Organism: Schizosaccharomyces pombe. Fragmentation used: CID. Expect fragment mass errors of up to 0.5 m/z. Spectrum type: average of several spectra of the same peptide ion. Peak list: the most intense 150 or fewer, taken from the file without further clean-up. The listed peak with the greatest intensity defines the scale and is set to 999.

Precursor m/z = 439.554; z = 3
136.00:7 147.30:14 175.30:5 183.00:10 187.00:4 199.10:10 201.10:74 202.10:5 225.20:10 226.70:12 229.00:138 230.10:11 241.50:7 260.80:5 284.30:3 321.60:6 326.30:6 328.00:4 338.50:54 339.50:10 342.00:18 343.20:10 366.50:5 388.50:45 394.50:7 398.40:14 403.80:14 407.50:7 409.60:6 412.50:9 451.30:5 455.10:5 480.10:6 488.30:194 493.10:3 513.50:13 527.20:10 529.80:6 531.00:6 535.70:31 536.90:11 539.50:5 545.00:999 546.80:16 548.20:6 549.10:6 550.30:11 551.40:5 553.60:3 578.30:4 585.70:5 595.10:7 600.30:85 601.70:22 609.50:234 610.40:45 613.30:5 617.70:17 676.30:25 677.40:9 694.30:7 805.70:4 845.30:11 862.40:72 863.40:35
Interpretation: VELIGEYDNHK
Assignment confidence: 99%
Modifications: none; Formula: C58H89N15O20; Calculated mass: 1315.6408 Da; Protein's organism: Schizosaccharomyces pombe; Residues whose order the peaks leave open: G5-E6, Y7-K11
Assignments:
545.00	y9++
609.50	y10++
488.30	y8++
229.00	b2
600.30	y10-H2O++
201.10	a2
862.40	y7
338.50	y5++
863.40	y7 iso1
535.70	y9-H2O++
676.30	y5
677.40	y5 iso1